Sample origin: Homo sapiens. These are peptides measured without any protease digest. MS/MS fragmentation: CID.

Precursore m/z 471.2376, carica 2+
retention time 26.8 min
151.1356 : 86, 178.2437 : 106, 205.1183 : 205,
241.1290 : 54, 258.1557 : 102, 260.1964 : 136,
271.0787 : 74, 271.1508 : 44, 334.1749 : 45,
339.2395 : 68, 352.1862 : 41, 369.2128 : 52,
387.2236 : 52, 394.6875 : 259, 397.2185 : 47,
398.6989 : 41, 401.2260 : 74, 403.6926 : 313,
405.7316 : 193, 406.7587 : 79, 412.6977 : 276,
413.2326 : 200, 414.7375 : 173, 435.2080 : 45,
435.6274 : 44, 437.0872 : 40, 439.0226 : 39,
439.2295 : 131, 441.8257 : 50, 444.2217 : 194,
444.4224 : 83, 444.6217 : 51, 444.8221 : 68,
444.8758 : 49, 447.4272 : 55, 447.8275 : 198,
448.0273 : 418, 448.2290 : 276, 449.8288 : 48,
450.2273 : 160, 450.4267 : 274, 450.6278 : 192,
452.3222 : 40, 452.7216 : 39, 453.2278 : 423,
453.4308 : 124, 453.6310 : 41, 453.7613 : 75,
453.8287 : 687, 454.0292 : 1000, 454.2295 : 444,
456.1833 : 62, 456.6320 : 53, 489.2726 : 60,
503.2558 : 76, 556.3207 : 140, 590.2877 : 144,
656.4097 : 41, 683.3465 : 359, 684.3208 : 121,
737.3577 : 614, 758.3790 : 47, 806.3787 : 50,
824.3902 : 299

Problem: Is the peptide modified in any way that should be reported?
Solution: No, none to report.

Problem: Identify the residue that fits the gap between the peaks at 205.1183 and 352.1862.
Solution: The observed gap, 147.0679, agrees with the residue mass of phenylalanine (F), 147.0684.

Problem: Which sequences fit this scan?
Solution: TRTGSSFSV
Certainty: 99%

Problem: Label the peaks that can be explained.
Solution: {"205.1183": "y2", "241.1290": "b2-NH3", "258.1557": "b2", "334.1749": "y3-H2O", "352.1862": "y3", "403.6926": "b8-H2O++", "412.6977": "b8++", "503.2558": "b5", "590.2877": "b6", "684.3208": "y7", "737.3577": "b7", "806.3787": "b8-H2O", "824.3902": "b8"}